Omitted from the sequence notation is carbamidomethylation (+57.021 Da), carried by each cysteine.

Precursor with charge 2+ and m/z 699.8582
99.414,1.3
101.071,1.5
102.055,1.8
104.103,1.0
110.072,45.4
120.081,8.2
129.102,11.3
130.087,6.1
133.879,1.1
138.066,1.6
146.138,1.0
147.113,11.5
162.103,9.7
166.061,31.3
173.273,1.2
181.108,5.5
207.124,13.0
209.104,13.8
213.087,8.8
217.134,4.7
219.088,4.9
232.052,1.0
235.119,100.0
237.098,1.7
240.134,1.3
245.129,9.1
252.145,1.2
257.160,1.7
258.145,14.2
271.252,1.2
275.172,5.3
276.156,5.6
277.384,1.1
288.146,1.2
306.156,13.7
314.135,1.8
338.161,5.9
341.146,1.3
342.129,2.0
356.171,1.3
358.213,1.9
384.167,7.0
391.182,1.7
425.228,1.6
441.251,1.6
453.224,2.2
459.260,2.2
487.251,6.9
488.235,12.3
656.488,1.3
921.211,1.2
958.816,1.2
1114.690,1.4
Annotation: b2 = 235.119, immonium H = 110.072, y2-H2O = 258.145, int. HA = 209.104, b3 = 306.156, a2 = 207.124, y4 = 488.235, y1 = 147.113, y1-H2O = 129.102, int. FP = 245.129, int. PD = 213.087, immonium F = 120.081, y1-NH3 = 130.087, y2 = 276.156, int. HA-CO = 181.108, int. FP-CO = 217.134, int. PFLT = 459.260, b4 = 453.224, int. PDQ(deam) = 342.129, int. PFL = 358.213, int. TPD = 314.135, y3 = 391.182, a4 = 425.228, int. HAF = 356.171, b3-H2O = 288.146
Likeliest peptide: PHAFPFLTPDQ(deam)K (0.85)
Theoretical neutral mass: 1397.6980 Da; Mass error: +2.8 ppm; Backbone bonds with an ion: 7 of 11; Observed mass: 1397.702 Da; Order taken from the database: P1-H2, P5-T8

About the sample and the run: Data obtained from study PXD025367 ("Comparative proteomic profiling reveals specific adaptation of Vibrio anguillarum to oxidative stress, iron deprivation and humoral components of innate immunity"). Sample details: organism: Vibrio anguillarum. enzyme=trypsin. Peptides were fragmented with HCD and the spectra were recorded on Q Exactive.